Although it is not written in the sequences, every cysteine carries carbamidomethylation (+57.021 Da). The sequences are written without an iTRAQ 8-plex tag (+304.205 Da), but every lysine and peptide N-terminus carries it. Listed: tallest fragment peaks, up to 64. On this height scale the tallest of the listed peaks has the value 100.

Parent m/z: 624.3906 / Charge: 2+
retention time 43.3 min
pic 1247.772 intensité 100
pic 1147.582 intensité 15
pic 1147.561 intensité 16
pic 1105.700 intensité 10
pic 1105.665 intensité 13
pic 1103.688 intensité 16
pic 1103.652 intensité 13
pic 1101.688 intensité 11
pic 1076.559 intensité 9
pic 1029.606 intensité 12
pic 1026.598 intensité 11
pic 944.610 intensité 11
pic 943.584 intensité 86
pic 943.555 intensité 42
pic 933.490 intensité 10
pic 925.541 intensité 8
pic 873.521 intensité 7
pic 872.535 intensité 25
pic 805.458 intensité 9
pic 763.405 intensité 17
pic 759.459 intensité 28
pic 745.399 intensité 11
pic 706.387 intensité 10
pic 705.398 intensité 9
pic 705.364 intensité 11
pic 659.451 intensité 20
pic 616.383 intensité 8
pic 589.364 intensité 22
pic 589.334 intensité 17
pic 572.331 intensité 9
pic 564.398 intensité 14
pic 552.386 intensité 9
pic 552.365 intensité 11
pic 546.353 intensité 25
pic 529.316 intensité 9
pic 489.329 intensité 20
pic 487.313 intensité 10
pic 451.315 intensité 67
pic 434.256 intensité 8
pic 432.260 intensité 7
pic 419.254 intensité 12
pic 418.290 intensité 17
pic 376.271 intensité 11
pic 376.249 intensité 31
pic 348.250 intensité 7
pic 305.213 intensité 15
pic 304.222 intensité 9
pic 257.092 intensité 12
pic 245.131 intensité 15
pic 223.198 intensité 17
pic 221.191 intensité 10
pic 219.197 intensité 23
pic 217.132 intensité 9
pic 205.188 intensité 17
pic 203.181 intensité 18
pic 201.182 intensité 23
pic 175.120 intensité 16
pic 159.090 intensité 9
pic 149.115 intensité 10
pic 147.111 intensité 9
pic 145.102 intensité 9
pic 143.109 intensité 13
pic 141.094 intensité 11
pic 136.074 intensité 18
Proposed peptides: {"ALGIPFLGR": "firm"}
Theoretical neutral mass: 1246.7704 Da
Backbone bonds with an ion: 5 of 8
Protein: Exostosin glycosyltransferase 2 (EXT2, A0ABI7ZLL3)
Residues: 115-123
Measured neutral mass: 1246.767 Da
Ion assignments:
| m/z | ion |
|---|---|
| 175.12 | y1 |
| 305.21 | tag ion |
| 348.25 | a1 |
| 376.25 | b1 |
| 489.33 | b2 |
| 546.35 | b3 |
| 572.33 | y5-17 |
| 589.33 | y5 |
| 659.45 | b4 |
| 759.46 | y7 |
| 872.54 | y8 |
| 1247.77 | precursor |

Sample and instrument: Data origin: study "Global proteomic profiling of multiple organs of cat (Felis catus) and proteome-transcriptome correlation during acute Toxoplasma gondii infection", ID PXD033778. The biological material was derived from Felis catus. The protease used was trypsin. Spectra were acquired on TripleTOF 5600.